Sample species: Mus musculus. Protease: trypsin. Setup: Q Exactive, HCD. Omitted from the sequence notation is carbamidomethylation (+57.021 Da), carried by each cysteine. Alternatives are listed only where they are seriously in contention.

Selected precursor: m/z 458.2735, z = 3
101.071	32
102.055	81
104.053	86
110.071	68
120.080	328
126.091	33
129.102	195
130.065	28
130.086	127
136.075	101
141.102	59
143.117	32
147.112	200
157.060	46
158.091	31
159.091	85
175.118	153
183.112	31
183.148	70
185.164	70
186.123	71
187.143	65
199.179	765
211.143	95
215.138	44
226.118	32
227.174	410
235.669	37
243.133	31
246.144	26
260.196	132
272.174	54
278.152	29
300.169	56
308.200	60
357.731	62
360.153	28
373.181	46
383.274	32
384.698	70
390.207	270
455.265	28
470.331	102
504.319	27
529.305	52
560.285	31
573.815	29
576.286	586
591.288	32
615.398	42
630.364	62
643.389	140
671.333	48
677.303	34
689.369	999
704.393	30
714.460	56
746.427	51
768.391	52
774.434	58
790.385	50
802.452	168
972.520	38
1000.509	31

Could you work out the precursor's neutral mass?
1371.799 Da, calculated as (m/z − 1.00728) × 3.

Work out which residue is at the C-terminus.
That is lysine (K).

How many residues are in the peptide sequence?
11 residues.

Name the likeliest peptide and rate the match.
  LIRPYMEPILK [99%]

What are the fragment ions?
102.06 (E immonium), 104.05 (M immonium), 129.10 (y1-H2O+), 130.09 (y1-NH3+), 136.08 (Y immonium), 147.11 (y1+), 187.14 (y3++), 199.18 (a2+), 227.17 (b2+), 235.67 (y4++), 260.20 (y2+), 383.27 (b3+), 470.33 (y4+), 573.82 (y9++), 615.40 (a5+), 630.36 (y10++), 643.39 (b5+), 774.43 (b6+), 972.52 (y8-H2O+)

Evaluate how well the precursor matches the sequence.
Theory gives m/z 458.2722; the error is then +2.8 ppm.

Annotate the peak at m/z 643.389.
The m/z 643.389 peak is b5+, meaning the first 5 residues (LIRPY), charge 1+.